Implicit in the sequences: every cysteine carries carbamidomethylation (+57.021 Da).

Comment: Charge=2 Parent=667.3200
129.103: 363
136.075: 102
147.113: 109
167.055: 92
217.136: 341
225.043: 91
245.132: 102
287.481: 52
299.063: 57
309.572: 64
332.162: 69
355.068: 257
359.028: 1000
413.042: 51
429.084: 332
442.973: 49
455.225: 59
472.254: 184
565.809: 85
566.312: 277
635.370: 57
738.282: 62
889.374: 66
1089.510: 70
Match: MLSIEQCPNNK
Match probability: 90%
Modifications: only the fixed ones; Chemical formula: C54H92N16O19S2; Matched intensity: 34%; Protein: T-complex protein 1 subunit epsilon (cct-5, P47209); Stretches of unproven order: M1-L2, E5-C7, P8-N10
Ion assignments:
- y1-H2O, 129.103
- y1, 147.113
- a2, 217.136
- b2, 245.132
- b3, 332.162
- y4-NH3, 455.225
- y4, 472.254
- y7, 889.374
- y9, 1089.510

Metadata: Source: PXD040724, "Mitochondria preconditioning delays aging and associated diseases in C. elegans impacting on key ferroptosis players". The specimen is from Caenorhabditis elegans. The study asks whether mild iron depletion, through frataxin silencing or the iron chelator bipyridine, protects C. elegans against hypoxia-, age- and proteotoxicity-induced neuromuscular decline, possibly by counteracting ferroptosis. Proteomics of worm lysates was used to examine the mechanism. Conditions of this sample: material: whole worms; extract: tryptic digest of worm lysate. Digestion enzyme: trypsin. The instrument in this experiment was Q Exactive.